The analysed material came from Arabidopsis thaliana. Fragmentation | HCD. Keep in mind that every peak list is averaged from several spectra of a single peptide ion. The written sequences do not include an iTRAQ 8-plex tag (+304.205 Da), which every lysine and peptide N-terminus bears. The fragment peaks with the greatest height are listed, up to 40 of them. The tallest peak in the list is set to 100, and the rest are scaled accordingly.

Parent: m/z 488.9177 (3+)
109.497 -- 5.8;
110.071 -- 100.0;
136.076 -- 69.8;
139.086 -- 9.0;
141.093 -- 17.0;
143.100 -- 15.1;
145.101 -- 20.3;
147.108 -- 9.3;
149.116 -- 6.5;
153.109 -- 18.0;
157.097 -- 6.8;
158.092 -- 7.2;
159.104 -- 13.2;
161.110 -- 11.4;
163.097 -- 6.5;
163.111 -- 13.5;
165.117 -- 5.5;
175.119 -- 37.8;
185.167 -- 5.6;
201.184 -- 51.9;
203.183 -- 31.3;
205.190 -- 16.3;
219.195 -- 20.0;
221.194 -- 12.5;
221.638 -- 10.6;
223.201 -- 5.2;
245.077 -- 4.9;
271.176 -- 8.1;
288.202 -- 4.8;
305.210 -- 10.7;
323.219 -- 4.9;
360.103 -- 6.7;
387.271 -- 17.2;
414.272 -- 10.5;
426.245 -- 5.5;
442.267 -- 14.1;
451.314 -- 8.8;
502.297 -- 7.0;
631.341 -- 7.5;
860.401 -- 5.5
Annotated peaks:
110.071 → imm. H
136.076 → imm. Y
158.092 → y1-17
175.119 → y1
221.638 → b1^2+
245.077 → int. DE
271.176 → y2-17
288.202 → y2
305.210 → tag ion
360.103 → int. DED
387.271 → y3
414.272 → a1
442.267 → b1
502.297 → y4
631.341 → y5
860.401 → y7
Best match: HYNDEDVIR
Certainty: almost certain
PTMs: only the fixed ones